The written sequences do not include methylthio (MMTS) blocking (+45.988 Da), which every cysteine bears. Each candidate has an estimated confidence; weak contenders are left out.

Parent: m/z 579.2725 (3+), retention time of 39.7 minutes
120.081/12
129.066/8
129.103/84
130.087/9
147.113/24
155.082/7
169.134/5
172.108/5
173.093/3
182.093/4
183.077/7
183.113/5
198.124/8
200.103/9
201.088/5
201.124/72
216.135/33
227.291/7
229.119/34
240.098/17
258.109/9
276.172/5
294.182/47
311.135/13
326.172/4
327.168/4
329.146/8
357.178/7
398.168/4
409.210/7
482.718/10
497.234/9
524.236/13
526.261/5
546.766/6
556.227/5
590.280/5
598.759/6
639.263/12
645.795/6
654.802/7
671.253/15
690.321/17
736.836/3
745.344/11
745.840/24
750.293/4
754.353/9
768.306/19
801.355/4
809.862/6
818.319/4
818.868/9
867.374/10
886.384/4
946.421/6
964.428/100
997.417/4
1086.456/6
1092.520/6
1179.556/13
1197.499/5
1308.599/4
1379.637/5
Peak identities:
- 147.113: y1 +K
- 294.182: y2 +F
- 409.210: y3 +D
- 524.236: y4 +D
- 639.263: y5 +D
- 768.306: y6 +E
- 867.374: y7 +V
- 964.428: y8 +P
- 482.718: y8++
- 1092.520: y9 +K
- 546.766: y9++
- 1179.556: y10 +S
- 590.280: y10++
- 1308.599: y11 +E
- 654.802: y11++
- 1379.637: y12 +A
- 690.321: y12++
- 754.353: y13++ +Q
- 818.868: y14++ +E
- 229.119: b2 +VE
- 357.178: b3 +Q
- 129.103: y1-H2O
- 130.087: y1-NH3
- 276.172: y2-H2O
- 750.293: y6-H2O
- 946.421: y8-H2O
- 645.795: y11-H2O++
- 745.344: y13-H2O++
- 745.840: y13-NH3++
- 809.862: y14-H2O++
- 201.124: a2
- 172.108: QA-CO internal
- 173.093: AE-CO internal
- 183.077: AE-H2O internal
- 198.124: SK-H2O internal
- 200.103: QA internal
- 201.088: AE internal
- 216.135: SK internal
- 240.098: EQ-H2O internal
- 258.109: EQ internal
- 311.135: EQA-H2O internal
- 326.172: PVE internal
- 329.146: EQA internal
- 556.227: PVEDD internal
- 671.253: PVEDDD internal
- 120.081: imm F
Peptide: VEQAESKPVEDDDFK
Confidence: confident
Other contenders: -
Modified residues: none
Chemical formula: C74H114N18O30
Error: +0.5 ppm
Matched intensity: 89%
Precursor neutral mass: 1734.796 Da
Residues whose order the peaks leave open: none

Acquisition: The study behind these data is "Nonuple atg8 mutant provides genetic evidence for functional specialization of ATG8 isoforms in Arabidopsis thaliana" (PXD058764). Organism: Arabidopsis thaliana. Recorded for this sample: strain: Col-0; material: seedlings, 7-day-old; extract: streptavidin pull-down of biotinylated proteins, on-bead trypsin digest. The proteins underwent trypsin digestion. Instrument used: Orbitrap Exploris 480. Fragmentation used: HCD.